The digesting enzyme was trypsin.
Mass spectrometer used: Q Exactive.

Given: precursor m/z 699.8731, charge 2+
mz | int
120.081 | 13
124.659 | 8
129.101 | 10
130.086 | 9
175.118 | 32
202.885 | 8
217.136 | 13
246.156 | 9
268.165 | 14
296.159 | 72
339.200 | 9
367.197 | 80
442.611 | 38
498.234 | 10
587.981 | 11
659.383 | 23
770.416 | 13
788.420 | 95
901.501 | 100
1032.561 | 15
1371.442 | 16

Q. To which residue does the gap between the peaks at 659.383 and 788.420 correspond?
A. They sit 129.037 apart, and that matches glutamate (E) (residue mass 129.043).

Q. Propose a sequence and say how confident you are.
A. (pyro)-QLAAMIETQIAAR (high, 99%)

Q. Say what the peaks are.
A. 175.118: y(1), 246.156: y(2), 268.165: a(3), 296.159: b(3), 339.200: a(4), 367.197: b(4), 498.234: b(5), 659.383: y(6), 770.416: y(7)-H2O, 788.420: y(7), 901.501: y(8), 1032.561: y(9)

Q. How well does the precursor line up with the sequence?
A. Against the calculated m/z of 699.8741, the error is -1.5 ppm.